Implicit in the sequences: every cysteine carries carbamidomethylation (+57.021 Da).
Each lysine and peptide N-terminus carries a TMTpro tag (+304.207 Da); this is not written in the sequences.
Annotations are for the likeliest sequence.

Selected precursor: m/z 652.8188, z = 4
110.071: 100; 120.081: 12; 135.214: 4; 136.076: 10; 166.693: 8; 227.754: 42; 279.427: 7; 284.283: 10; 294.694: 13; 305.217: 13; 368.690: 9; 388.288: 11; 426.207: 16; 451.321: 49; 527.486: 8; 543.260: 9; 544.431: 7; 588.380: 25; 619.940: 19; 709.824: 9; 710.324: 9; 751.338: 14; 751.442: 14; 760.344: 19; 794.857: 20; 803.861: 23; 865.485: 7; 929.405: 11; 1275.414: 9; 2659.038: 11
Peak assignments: [(451.321, "y(1)+"), (588.380, "y(2)+"), (294.694, "y(2)++"), (751.442, "y(3)+"), (865.485, "y(4)+"), (368.690, "b(3)++"), (426.207, "b(4)++"), (543.260, "b(6)++"), (709.824, "b(9)++"), (760.344, "b(10)++"), (803.861, "b(11)++"), (929.405, "b(13)++"), (619.940, "b(13)+++"), (751.338, "b(10)-H2O++"), (794.857, "b(11)-H2O++"), (110.071, "imm(H)"), (120.081, "imm(F)"), (136.076, "imm(Y)"), (305.217, "cleaved tag"), (710.324, "b(9)++ M+1")]
Possible sequences: {"CRDDSFFGETSHNYHK": "99%"}
Mods: only the fixed ones; Elemental formula: C101[13C]14H168N28[15N]4O35S; Mass error: +1.5 ppm; Matched intensity: 77%; Bonds covered: 10 of 15; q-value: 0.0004; Protein match: Matrin-3 (MATR3, P43243); Observed mass: 2607.246 Da; Stretches of unproven order: C1-D3, S5-F6, F7-E9

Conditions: Sample from Homo sapiens. The study extends TMTpro isobaric tagging to a 35-plex set by adding deuterium-containing reporter variants, normalising non-deuterated and deuterated channels as separate sub-plexes joined by a bridge channel. The approach was applied to compare protein expression between human cell lines and to a cysteine chemoproteomics experiment for compounds binding Pin1 cysteine-113. The sample: material: cells. The digestion used trypsin. MS2 fragmentation method: HCD.